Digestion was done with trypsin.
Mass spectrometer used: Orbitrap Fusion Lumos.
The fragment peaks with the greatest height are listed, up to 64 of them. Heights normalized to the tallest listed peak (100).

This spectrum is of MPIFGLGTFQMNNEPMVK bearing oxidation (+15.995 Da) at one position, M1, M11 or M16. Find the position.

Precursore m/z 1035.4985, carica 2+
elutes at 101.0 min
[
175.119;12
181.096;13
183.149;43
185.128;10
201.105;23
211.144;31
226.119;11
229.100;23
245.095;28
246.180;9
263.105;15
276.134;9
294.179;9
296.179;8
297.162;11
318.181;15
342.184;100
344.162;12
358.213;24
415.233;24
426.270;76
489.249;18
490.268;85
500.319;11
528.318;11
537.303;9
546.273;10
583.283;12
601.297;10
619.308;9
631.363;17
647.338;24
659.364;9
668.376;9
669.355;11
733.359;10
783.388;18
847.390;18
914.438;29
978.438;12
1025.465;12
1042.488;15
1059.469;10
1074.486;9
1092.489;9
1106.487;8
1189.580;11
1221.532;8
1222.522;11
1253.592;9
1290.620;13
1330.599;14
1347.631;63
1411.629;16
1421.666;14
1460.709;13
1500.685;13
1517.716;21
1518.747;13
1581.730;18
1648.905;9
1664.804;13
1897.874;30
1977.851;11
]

M16 is the site: MPIFGLGTFQMNNEPM[+15.9949]VK. Supporting ion data: y4 at 490.268, y6 at 733.359 and y7 at 847.390. Fit: M16, not M11. Putting the modification on M16 matches b2 at 229.100, b3 at 342.184 and y4 at 490.268; putting it on M1 does not.

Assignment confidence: confident, 99%
Annotation:
201.105  a2
229.100  b2
246.180  y2
318.181  int IFG
342.184  b3
344.162  int PM[+15.9949]V
358.213  int PIF
415.233  int PIFG
426.270  y4-CH4SO
489.249  b4
490.268  y4
528.318  int PIFGL
546.273  b5
601.297  y5-H2O
619.308  y5
631.363  a6
659.364  b6
669.355  y6-CH4SO
733.359  y6
847.390  y7
914.438  y8-CH4SO
978.438  y8
1042.488  y9-CH4SO
1106.487  y9
1347.631  y12-CH4SO
1411.629  y12
1460.709  y13-CH4SO
1581.730  y14
1664.804  y15-CH4SO